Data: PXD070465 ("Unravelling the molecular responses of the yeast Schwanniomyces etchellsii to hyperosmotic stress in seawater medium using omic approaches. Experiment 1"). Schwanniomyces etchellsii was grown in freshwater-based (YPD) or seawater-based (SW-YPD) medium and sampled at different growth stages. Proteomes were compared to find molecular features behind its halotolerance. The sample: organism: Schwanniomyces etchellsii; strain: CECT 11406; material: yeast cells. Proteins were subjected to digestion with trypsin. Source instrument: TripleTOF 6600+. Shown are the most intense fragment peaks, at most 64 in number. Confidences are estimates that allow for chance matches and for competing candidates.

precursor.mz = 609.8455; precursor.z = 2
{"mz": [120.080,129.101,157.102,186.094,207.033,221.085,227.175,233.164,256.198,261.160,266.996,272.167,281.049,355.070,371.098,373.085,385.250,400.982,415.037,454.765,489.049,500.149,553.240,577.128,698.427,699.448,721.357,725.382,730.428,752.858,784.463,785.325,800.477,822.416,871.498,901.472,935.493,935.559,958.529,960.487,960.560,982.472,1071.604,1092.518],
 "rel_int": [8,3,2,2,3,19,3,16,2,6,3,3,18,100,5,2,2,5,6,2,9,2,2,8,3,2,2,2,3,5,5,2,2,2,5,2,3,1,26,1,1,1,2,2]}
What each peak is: 272.167 (y2 +PR); 385.250 (y3 +L); 784.463 (y7); 871.498 (y8 +S); 958.529 (y9 +S); 1071.604 (y10 +L); 261.160 (b2 +FL); 721.357 (b7); 233.164 (a2); 120.080 (immonium F)
Best hit: FLSSTGQILPR
Probability: 99%
Modified residues: none | Molecular formula: C55H91N15O16 | Monoisotopic mass: 1217.6768 Da | Mass error: -0.3 ppm | Matched intensity: 25%